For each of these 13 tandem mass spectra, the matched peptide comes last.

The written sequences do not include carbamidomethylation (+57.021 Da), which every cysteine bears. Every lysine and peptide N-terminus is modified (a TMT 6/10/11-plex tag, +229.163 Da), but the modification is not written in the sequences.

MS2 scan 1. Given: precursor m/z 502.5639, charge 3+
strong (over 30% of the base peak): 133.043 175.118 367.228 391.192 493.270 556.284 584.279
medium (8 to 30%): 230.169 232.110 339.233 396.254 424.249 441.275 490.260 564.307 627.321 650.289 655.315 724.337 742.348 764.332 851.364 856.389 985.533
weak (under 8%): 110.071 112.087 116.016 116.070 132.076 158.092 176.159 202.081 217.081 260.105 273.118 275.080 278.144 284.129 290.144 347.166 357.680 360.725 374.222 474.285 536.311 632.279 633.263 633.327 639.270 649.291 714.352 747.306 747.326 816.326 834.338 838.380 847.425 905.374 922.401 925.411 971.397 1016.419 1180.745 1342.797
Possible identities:
#1 HGCASNCVTDR [0.99]
Assigned peaks:
- 175.118: y1
- 290.144: y2
- 391.192: y3
- 490.260: y4
- 650.289: y5
- 764.332: y6
- 851.364: y7
- 922.401: y8
- 367.228: b1
- 424.249: b2
- 584.279: b3
- 655.315: b4
- 742.348: b5
- 856.389: b6
- 1016.419: b7
- 158.092: y1-NH3
- 273.118: y2-NH3
- 632.279: y5-H2O
- 633.263: y5-NH3
- 747.306: y6-NH3
- 834.338: y7-NH3
- 905.374: y8-NH3
- 724.337: b5-H2O
- 838.380: b6-H2O
- 339.233: a1
- 396.254: a2
- 556.284: a3
- 627.321: a4
- 714.352: a5
- 202.081: internal SN
- 217.081: internal TD
- 232.110: internal CV-CO
- 260.105: internal CV
- 275.080: internal NC
- 110.071: imm. H
- 112.087: imm. R-NH3
- 133.043: imm. C(cam)
- 230.169: intact tag

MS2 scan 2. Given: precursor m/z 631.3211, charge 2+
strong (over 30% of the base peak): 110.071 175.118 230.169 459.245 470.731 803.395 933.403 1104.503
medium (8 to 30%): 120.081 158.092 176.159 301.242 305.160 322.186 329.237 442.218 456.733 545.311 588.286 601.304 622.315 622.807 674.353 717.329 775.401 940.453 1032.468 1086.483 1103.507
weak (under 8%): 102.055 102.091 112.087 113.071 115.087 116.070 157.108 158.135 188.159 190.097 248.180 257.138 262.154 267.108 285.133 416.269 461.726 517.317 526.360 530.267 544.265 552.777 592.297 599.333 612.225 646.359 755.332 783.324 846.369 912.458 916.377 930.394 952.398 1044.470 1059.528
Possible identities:
#1 VSEEEHFR [0.99]
Assigned peaks:
- 175.118: y1
- 322.186: y2
- 459.245: y3
- 588.286: y4
- 717.329: y5
- 846.369: y6
- 933.403: y7
- 329.237: b1
- 416.269: b2
- 545.311: b3
- 674.353: b4
- 803.395: b5
- 940.453: b6
- 470.731: b6^2+
- 544.265: b7^2+
- 157.108: y1-H2O
- 158.092: y1-NH3
- 305.160: y2-NH3
- 442.218: y3-NH3
- 916.377: y7-NH3
- 461.726: b6-H2O^2+
- 301.242: a1
- 517.317: a3
- 646.359: a4
- 775.401: a5
- 912.458: a6
- 622.315: parent-H2O^2+
- 622.807: parent-NH3^2+
- 257.138: internal HF-CO
- 267.108: internal EH
- 285.133: internal HF
- 102.055: imm. E
- 110.071: imm. H
- 112.087: imm. R-NH3
- 120.081: imm. F
- 230.169: intact tag

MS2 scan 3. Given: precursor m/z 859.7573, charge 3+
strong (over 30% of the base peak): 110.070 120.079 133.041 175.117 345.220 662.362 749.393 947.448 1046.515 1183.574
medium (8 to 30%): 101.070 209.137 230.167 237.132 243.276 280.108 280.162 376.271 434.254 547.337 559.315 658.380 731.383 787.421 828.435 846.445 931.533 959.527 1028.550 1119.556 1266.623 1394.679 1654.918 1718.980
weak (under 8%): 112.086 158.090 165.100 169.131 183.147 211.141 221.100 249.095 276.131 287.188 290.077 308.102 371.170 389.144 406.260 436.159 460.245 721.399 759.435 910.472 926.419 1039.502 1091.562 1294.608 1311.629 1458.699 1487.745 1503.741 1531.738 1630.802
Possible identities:
#1 GFLDSPLCFQHVCEVVDGLR [0.99]
Assigned peaks:
- 175.117: y1
- 345.220: y3
- 460.245: y4
- 559.315: y5
- 280.162: y5^2+
- 658.380: y6
- 787.421: y7
- 947.448: y8
- 1046.515: y9
- 1183.574: y10
- 1311.629: y11
- 1458.699: y12
- 287.188: b1
- 434.254: b2
- 547.337: b3
- 662.362: b4
- 749.393: b5
- 846.445: b6
- 959.527: b7
- 1119.556: b8
- 1266.623: b9
- 1394.679: b10
- 1531.738: b11
- 1630.802: b12
- 158.090: y1-NH3
- 1294.608: y11-NH3
- 731.383: b5-H2O
- 828.435: b6-H2O
- 406.260: a2
- 721.399: a5
- 931.533: a7
- 1091.562: a8
- 1503.741: a11
- 183.147: internal PL-CO
- 209.137: internal HV-CO
- 211.141: internal PL
- 237.132: internal HV
- 276.131: internal FQ
- 280.108: internal CF-CO
- 290.077: internal CE
- 308.102: internal CF
- 371.170: internal PLC
- 389.144: internal VCE
- 436.159: internal CFQ
- 101.070: imm. Q
- 110.070: imm. H
- 112.086: imm. R-NH3
- 120.079: imm. F
- 133.041: imm. C(cam)
- 230.167: intact tag

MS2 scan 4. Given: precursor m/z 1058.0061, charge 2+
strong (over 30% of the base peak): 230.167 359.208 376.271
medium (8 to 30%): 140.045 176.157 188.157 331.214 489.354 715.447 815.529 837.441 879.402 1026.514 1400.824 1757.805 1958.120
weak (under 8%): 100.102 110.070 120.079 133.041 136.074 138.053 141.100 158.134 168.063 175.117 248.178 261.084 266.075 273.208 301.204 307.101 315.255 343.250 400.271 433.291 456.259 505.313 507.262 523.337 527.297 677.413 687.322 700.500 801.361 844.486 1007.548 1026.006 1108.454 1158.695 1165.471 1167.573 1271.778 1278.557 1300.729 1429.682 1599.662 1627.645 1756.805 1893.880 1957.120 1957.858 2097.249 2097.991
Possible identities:
#1 EPACGGFCGICGMLK [0.99]
Assigned peaks:
- 376.271: y1
- 489.354: y2
- 677.413: y4
- 837.441: y5
- 1007.548: y7
- 1167.573: y8
- 1756.805: y14
- 359.208: b1
- 456.259: b2
- 527.297: b3
- 687.322: b4
- 801.361: b6
- 1108.454: b8
- 1165.471: b9
- 1278.557: b10
- 331.214: a1
- 120.079: imm. F
- 133.041: imm. C(cam)
- 230.167: intact tag

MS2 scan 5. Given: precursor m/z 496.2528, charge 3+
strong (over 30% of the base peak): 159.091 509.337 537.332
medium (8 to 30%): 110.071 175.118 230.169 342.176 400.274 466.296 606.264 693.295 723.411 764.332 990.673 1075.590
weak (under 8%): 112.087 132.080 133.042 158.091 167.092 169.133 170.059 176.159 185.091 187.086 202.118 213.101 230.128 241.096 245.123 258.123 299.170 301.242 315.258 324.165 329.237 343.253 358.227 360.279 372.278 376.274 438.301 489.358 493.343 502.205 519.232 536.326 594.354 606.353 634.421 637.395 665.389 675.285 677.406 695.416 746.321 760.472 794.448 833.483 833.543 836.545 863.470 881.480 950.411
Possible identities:
#1 LGHWASSCPSR [0.99]
Assigned peaks:
- 175.118: y1
- 519.232: y4
- 606.264: y5
- 693.295: y6
- 764.332: y7
- 950.411: y8
- 343.253: b1
- 400.274: b2
- 537.332: b3
- 723.411: b4
- 794.448: b5
- 881.480: b6
- 158.091: y1-NH3
- 245.123: y2-NH3
- 342.176: y3-NH3
- 502.205: y4-NH3
- 675.285: y6-H2O
- 746.321: y7-H2O
- 863.470: b6-H2O
- 315.258: a1
- 372.278: a2
- 509.337: a3
- 695.416: a4
- 185.091: internal PS
- 230.128: internal WA-CO
- 258.123: internal WA
- 110.071: imm. H
- 112.087: imm. R-NH3
- 133.042: imm. C(cam)
- 159.091: imm. W
- 230.169: intact tag

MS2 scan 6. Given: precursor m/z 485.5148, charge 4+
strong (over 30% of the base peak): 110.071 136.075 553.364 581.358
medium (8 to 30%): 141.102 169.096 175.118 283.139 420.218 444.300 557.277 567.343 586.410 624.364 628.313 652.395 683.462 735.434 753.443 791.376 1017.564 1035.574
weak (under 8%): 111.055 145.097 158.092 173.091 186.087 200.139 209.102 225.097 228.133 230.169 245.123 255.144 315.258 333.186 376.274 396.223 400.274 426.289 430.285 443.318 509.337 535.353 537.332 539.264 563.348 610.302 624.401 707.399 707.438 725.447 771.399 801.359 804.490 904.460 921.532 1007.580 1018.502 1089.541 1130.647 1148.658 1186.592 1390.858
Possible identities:
#1 LTHATPANLYAHSASR [0.99]
Assigned peaks:
- 175.118: y1
- 333.186: y3
- 420.218: y4
- 557.277: y5
- 628.313: y6
- 791.376: y7
- 904.460: y8
- 1018.502: y9
- 1089.541: y10
- 1186.592: y11
- 444.300: b2
- 581.358: b3
- 652.395: b4
- 753.443: b5
- 921.532: b7
- 1035.574: b8
- 1148.658: b9
- 158.092: y1-NH3
- 245.123: y2-NH3
- 539.264: y5-H2O
- 610.302: y6-H2O
- 426.289: b2-H2O
- 563.348: b3-H2O
- 735.434: b5-H2O
- 1017.564: b8-H2O
- 1130.647: b9-H2O
- 315.258: a1
- 553.364: a3
- 624.401: a4
- 725.447: a5
- 1007.580: a8
- 141.102: internal PA-CO
- 145.097: internal AT-CO
- 169.096: internal PA
- 173.091: internal AT
- 186.087: internal AN
- 200.139: internal NL-CO
- 209.102: internal HA
- 225.097: internal HS
- 228.133: internal NL
- 283.139: internal PAN
- 396.223: internal PANL
- 110.071: imm. H
- 136.075: imm. Y
- 230.169: intact tag

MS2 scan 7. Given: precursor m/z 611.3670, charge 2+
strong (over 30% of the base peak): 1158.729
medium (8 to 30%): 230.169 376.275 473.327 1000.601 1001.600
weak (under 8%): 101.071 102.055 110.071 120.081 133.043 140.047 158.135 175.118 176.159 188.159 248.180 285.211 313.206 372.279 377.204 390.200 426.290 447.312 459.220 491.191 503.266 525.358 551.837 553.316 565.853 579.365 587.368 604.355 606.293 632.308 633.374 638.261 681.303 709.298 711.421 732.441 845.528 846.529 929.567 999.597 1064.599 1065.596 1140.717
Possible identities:
#1 M(+15.99)IVGEAK [0.90]
Assigned peaks:
- 376.275: y1
- 447.312: y2
- 633.374: y4
- 732.441: y5
- 845.528: y6
- 377.204: b1
- 426.290: b2-CH4SO
- 525.358: b3-CH4SO
- 711.421: b5-CH4SO
- 579.365: parent-CH4SO^2+
- 102.055: imm. E
- 230.169: intact tag

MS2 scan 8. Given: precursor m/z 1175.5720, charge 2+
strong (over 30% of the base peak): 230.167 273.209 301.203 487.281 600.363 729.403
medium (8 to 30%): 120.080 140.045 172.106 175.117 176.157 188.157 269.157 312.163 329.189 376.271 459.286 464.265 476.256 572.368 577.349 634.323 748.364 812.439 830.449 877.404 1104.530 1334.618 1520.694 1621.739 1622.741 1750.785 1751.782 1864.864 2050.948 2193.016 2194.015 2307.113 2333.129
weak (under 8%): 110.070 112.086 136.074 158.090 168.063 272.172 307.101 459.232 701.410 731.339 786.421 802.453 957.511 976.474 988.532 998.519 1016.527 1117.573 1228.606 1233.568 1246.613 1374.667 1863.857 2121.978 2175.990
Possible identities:
#1 AWIETWTEQVENGTFPGR [0.90]
Assigned peaks:
- 175.117: y1
- 329.189: y3
- 476.256: y4
- 634.323: y6
- 748.364: y7
- 877.404: y8
- 976.474: y9
- 1104.530: y10
- 1233.568: y11
- 1334.618: y12
- 1520.694: y13
- 1621.739: y14
- 1750.785: y15
- 1863.857: y16
- 301.203: b1
- 487.281: b2
- 600.363: b3
- 729.403: b4
- 830.449: b5
- 1016.527: b6
- 1117.573: b7
- 1246.613: b8
- 1374.667: b9
- 158.090: y1-NH3
- 312.163: y3-NH3
- 459.232: y4-NH3
- 731.339: y7-NH3
- 812.439: b5-H2O
- 998.519: b6-H2O
- 1228.606: b8-H2O
- 273.209: a1
- 459.286: a2
- 572.368: a3
- 701.410: a4
- 802.453: a5
- 988.532: a6
- 112.086: imm. R-NH3
- 120.080: imm. F
- 230.167: intact tag

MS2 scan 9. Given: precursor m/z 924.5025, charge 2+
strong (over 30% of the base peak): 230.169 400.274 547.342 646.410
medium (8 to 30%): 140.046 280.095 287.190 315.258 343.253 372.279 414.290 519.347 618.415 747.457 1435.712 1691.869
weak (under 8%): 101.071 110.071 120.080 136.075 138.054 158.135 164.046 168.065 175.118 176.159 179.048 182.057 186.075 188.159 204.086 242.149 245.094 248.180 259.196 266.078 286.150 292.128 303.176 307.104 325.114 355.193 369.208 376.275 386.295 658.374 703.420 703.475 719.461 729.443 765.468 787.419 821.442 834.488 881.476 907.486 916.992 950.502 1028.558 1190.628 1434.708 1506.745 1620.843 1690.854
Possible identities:
#1 LAPM(+15.99)YQLQNQIQR [0.90]
Assigned peaks:
- 175.118: y1
- 303.176: y2
- 1434.708: y11
- 343.253: b1
- 414.290: b2
- 658.374: b4
- 821.442: b5
- 1190.628: b8
- 286.150: y2-NH3
- 315.258: a1
- 386.295: a2
- 101.071: imm. Q
- 136.075: imm. Y
- 230.169: intact tag

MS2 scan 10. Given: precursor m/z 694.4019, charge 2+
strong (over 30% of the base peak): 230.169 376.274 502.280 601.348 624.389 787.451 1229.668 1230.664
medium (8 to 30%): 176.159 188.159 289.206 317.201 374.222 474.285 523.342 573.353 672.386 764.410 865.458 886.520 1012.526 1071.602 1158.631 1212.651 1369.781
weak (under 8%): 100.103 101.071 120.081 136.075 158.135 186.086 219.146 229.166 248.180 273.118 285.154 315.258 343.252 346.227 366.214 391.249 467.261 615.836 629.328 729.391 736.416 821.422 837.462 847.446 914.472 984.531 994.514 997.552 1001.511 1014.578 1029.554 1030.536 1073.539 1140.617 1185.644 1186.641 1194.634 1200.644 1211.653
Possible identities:
#1 SGQVYTFK [0.99]
Assigned peaks:
- 376.274: y1
- 523.342: y2
- 624.389: y3
- 787.451: y4
- 886.520: y5
- 1014.578: y6
- 1071.602: y7
- 317.201: b1
- 374.222: b2
- 502.280: b3
- 601.348: b4
- 764.410: b5
- 865.458: b6
- 1012.526: b7
- 997.552: y6-NH3
- 847.446: b6-H2O
- 994.514: b7-H2O
- 289.206: a1
- 346.227: a2
- 474.285: a3
- 573.353: a4
- 736.416: a5
- 837.462: a6
- 984.531: a7
- 186.086: internal GQ
- 285.154: internal GQV
- 101.071: imm. Q
- 120.081: imm. F
- 136.075: imm. Y
- 230.169: intact tag

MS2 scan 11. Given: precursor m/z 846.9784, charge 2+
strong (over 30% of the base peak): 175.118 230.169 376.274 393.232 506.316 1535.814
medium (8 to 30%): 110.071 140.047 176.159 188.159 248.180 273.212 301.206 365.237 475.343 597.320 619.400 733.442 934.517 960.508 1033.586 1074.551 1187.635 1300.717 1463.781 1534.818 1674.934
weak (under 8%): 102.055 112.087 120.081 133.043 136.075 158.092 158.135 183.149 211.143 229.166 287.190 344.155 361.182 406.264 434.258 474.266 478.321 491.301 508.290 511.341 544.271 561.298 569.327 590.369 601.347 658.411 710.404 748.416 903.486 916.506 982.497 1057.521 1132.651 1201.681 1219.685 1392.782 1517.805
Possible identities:
#1 YLINGGSVVSLGER [0.99]
Assigned peaks:
- 175.118: y1
- 361.182: y3
- 474.266: y4
- 561.298: y5
- 903.486: y9
- 960.508: y10
- 1074.551: y11
- 1187.635: y12
- 1300.717: y13
- 393.232: b1
- 506.316: b2
- 619.400: b3
- 733.442: b4
- 934.517: b7
- 1033.586: b8
- 1132.651: b9
- 1219.685: b10
- 158.092: y1-NH3
- 344.155: y3-NH3
- 544.271: y5-NH3
- 1057.521: y11-NH3
- 916.506: b7-H2O
- 1201.681: b10-H2O
- 365.237: a1
- 478.321: a2
- 102.055: imm. E
- 112.087: imm. R-NH3
- 136.075: imm. Y
- 230.169: intact tag

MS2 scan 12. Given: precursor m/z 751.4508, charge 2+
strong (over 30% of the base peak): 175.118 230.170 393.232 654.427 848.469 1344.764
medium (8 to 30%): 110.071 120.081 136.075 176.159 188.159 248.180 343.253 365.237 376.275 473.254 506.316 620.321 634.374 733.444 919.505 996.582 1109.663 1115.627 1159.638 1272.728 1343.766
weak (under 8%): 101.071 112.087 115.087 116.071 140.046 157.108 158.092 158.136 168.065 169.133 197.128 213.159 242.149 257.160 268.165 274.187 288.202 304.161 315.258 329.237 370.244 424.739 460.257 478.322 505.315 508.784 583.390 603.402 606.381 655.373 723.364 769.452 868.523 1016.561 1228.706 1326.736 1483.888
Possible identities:
#1 YIQVDAPVLVR [0.99]
Assigned peaks:
- 175.118: y1
- 274.187: y2
- 583.390: y5
- 654.427: y6
- 769.452: y7
- 868.523: y8
- 996.582: y9
- 1109.663: y10
- 393.232: b1
- 506.316: b2
- 634.374: b3
- 733.444: b4
- 848.469: b5
- 919.505: b6
- 1016.561: b7
- 1115.627: b8
- 1228.706: b9
- 157.108: y1-H2O
- 158.092: y1-NH3
- 257.160: y2-NH3
- 370.244: y3-NH3
- 365.237: a1
- 478.322: a2
- 606.381: a3
- 169.133: internal PV-CO
- 197.128: internal PV
- 213.159: internal VL
- 242.149: internal IQ
- 268.165: internal APV
- 101.071: imm. Q
- 112.087: imm. R-NH3
- 136.075: imm. Y
- 230.170: intact tag

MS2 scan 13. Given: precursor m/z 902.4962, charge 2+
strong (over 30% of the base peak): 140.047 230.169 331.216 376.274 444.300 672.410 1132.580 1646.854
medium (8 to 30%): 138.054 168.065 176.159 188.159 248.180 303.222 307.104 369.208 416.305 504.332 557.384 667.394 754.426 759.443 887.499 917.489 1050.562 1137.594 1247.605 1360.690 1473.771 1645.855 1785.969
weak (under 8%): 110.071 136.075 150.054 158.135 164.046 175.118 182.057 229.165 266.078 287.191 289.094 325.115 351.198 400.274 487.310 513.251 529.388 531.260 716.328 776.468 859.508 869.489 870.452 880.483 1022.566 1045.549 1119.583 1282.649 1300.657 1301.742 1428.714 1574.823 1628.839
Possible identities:
#1 TLLDSQYSYQK [0.99]
Assigned peaks:
- 376.274: y1
- 504.332: y2
- 667.394: y3
- 754.426: y4
- 917.489: y5
- 1045.549: y6
- 1132.580: y7
- 1247.605: y8
- 1360.690: y9
- 1473.771: y10
- 331.216: b1
- 444.300: b2
- 557.384: b3
- 672.410: b4
- 759.443: b5
- 887.499: b6
- 1050.562: b7
- 1137.594: b8
- 1300.657: b9
- 1428.714: b10
- 487.310: y2-NH3
- 869.489: b6-H2O
- 1119.583: b8-H2O
- 1282.649: b9-H2O
- 303.222: a1
- 416.305: a2
- 529.388: a3
- 859.508: a6
- 1022.566: a7
- 136.075: imm. Y
- 230.169: intact tag

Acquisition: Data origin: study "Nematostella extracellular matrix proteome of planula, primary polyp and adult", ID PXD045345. The sample was taken from Nematostella vectensis. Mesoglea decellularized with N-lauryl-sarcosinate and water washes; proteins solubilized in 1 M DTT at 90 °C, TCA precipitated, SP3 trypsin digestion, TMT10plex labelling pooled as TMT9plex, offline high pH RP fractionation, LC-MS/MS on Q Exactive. Protein cleavage by trypsin. Instrument used: Q Exactive.